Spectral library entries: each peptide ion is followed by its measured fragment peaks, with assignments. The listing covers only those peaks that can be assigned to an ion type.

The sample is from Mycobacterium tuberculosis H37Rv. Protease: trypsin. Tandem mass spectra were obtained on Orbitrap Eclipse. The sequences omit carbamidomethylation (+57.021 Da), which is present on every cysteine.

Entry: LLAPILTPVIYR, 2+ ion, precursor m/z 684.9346
136.076 12 immonium Y
175.120 31 y1+
199.181 51 a2+
227.176 53 b2+
282.183 13 internal-LAP
298.215 10 b3+
324.231 17 internal-PIL
527.336 9 y9-H2O++
536.337 32 y9++
647.395 75 y5+
748.443 64 y6+
861.529 100 y7+
974.614 30 y8+
1071.669 97 y9+
Match probability: 0.99

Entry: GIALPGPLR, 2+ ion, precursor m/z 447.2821
143.118 32 a2+
155.082 2 internal-PG
158.093 2 y1-NH3+
171.113 19 b2+
175.119 9 y1+
242.150 39 b3+
270.169 13 y5++
337.224 2 b4-H2O+
365.218 2 internal-LPGP
368.230 2 y3-NH3+
385.258 2 y3+
425.250 2 y4-NH3+
442.279 7 y4+
522.305 9 y5-NH3+
539.331 100 y5+
652.416 5 y6+
723.452 21 y7+
Match probability: 0.99

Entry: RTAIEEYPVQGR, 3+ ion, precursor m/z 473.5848
136.076 67 immonium Y
158.092 17 y1-NH3+
175.119 43 y1+
215.115 7 y2-NH3+
232.141 26 y2+
278.664 28 y5++
329.192 8 b3+
360.199 27 y3+
414.279 6 a4+
442.279 15 b4+
459.267 26 y4+
539.294 7 y5-NH3+
556.320 100 y5+
571.320 34 b5+
672.367 37 a6+
700.362 94 b6+
719.379 11 y6+
835.432 18 a7+
863.423 14 b7+
Match probability: 0.99

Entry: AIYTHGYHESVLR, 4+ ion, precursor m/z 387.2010
110.071 59 immonium H
136.076 69 immonium Y
157.133 71 a2+
158.092 19 y1-NH3+
175.119 100 y1+
185.129 23 b2+
288.204 42 y2+
358.151 15 internal-HGY
370.707 23 y6++
474.305 37 y4+
480.753 16 y8++
549.279 36 y9++
603.347 47 y5+
740.402 23 y6+
903.479 15 y7+
960.491 45 y8+
Match probability: 0.99

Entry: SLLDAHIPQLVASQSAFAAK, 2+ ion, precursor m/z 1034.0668
110.071 11 immonium H
120.080 8 immonium F
129.102 15 y1-H2O+
147.113 6 y1+
173.129 8 a2+
209.103 9 internal-AH
218.150 6 y2+
223.156 9 internal-HI-CO
251.151 5 internal-HI
289.188 9 y3+
324.133 6 internal-DAH
339.203 9 internal-IPQ
436.257 7 y4+
437.216 8 internal-LDAH
438.271 8 internal-PQLV
500.272 11 b5+
594.329 9 y6+
609.338 47 a6+
619.318 15 b6-H2O+
637.332 93 b6+
750.417 62 b7+
780.938 6 b15++
809.414 12 y8+
862.433 7 y9-H2O+
880.457 7 y9+
975.536 6 b9+
979.527 9 y10+
1187.687 7 b11+
1317.719 100 y13+
1430.811 6 y14+
Match probability: 0.99